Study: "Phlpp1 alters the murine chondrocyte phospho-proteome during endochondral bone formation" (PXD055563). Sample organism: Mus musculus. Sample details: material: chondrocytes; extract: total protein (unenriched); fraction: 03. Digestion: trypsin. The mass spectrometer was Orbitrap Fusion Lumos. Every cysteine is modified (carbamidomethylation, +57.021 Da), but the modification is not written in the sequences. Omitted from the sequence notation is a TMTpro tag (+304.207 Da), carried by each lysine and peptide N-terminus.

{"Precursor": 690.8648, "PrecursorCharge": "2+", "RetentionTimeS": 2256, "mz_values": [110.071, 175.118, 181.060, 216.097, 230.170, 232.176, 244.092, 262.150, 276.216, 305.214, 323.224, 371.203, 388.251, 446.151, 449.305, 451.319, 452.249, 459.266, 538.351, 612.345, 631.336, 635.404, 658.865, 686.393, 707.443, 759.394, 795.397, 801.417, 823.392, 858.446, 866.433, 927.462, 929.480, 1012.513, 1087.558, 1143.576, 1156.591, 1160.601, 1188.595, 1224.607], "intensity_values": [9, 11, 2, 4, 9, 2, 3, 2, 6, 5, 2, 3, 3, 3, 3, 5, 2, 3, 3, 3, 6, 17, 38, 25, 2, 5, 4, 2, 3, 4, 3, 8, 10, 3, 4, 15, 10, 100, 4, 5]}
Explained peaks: 658.865 is prec-CH4SO^2; 686.393 is y6; 175.118 is y1; 929.480 is y9; 631.336 is b4-CH4SO; 759.394 is b5-CH4SO; 305.214 is cleaved tag; 858.446 is y8; 795.397 is a5; 1188.595 is b9-H2O; 823.392 is b5; 371.203 is y3-NH3; 459.266 is y4; 452.249 is b1; 801.417 is y7
Possible identities:
1. M(ox)AGDQVANVR, 99%
Modifications: oxidation on M1
Formula: C50[13C]7H98N16[15N]2O19S
Mass error: -0.1 ppm
Matched intensity: 35%
Bonds covered: 7 of 9
Species: Mus musculus
Order taken from the database: A7-V9